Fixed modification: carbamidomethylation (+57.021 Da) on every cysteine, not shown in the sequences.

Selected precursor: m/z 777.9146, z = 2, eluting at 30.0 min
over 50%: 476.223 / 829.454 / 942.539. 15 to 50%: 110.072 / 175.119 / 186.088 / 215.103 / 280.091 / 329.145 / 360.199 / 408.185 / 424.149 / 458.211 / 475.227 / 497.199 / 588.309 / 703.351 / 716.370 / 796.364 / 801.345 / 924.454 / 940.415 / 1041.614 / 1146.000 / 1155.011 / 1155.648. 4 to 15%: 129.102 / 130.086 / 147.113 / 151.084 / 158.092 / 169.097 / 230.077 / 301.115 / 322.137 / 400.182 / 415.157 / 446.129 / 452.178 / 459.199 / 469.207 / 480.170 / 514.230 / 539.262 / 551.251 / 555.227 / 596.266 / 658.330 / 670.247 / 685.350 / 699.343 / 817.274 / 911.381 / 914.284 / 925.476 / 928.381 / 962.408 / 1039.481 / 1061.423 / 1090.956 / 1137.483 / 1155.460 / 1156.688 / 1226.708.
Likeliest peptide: VDNANVLLQIDNAR (confidence 0.99)
Modified residues: none
Formula: C65H111N21O23
Bond coverage: 11 of 13
Source protein: Keratin, type I cytoskeletal 14 (KRT14, P02533)
Neutral mass: 1553.815 Da
Explained peaks: 158.092 -> y_1-NH3; 175.119 -> y_1; 215.103 -> b_2; 301.115 -> int. DNA; 329.145 -> b_3; 360.199 -> y_3; 400.182 -> b_4; 415.157 -> int. DNAN; 475.227 -> y_4; 497.199 -> b_5-NH3; 514.230 -> b_5; 588.309 -> y_5; 596.266 -> b_6-NH3; 699.343 -> y_6-NH3; 716.370 -> y_6; 829.454 -> y_7; 942.539 -> y_8; 1041.614 -> y_9; 1155.648 -> y_10

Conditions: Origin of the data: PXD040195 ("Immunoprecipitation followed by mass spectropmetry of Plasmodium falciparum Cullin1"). Source organism: Plasmodium falciparum 3D7. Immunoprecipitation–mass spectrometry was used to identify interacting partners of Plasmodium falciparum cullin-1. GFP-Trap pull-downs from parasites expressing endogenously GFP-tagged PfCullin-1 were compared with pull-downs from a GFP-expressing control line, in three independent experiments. Sample conditions: material: parasite lysate (asexual erythrocytic stages); genotype: GFP-expressing control; treatment: GFP-Trap immunoprecipitation; time: asynchronous culture; medium: RPMI 1640-albumax with human erythrocytes; extract: GFP-Trap eluate, in-gel tryptic digest. The sample was digested using trypsin. For these measurements the instrument was Q Exactive HF and fragmentation was done by HCD.